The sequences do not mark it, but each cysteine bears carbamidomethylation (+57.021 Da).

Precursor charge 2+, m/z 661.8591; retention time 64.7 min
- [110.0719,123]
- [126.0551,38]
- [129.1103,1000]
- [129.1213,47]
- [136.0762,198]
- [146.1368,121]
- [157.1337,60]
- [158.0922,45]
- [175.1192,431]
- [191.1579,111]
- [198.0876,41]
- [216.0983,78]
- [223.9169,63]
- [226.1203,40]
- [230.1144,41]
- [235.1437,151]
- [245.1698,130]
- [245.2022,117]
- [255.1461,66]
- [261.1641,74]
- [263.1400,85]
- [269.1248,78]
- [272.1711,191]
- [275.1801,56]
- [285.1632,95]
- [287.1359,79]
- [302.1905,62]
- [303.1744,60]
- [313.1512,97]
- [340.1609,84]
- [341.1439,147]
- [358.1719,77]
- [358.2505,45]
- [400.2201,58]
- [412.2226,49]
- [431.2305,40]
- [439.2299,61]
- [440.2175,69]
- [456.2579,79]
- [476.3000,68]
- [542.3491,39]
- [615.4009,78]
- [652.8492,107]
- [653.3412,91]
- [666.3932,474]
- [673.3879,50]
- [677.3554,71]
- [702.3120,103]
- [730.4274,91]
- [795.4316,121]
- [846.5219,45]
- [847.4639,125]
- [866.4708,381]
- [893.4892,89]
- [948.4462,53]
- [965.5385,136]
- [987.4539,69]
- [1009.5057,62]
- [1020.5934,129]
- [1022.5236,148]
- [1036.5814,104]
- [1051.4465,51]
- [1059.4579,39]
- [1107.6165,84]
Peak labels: [(175.12, "y1"), (272.17, "y2"), (456.26, "y4"), (666.39, "y6"), (795.43, "y7"), (866.47, "y8"), (965.54, "y9"), (1036.58, "y10"), (1107.62, "y11"), (216.10, "b2"), (287.14, "b3"), (358.17, "b4"), (158.09, "y1-NH3"), (255.15, "y2-NH3"), (198.09, "b2-H2O"), (269.12, "b3-H2O"), (340.16, "b4-H2O"), (341.14, "b4-NH3"), (439.23, "b5-H2O"), (440.22, "b5-NH3"), (652.85, "precursor-H2O(2+)"), (653.34, "precursor-NH3(2+)"), (230.11, "int(SAA)")]
Rank 1: QSAAVAEPLPSPR, 99%
Mods: none | Calculated mass: 1321.6990 Da | Precursor mass error: +3.5 ppm | Bonds covered: 9 of 12 | Residues the ladder does not order: Q1-S2, P8-L9, P10-S11

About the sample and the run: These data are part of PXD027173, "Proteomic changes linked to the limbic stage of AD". The sample was taken from Homo sapiens. Peptides were generated by digestion with trypsin. Peptides were fragmented with HCD and the spectra were recorded on Q Exactive HF.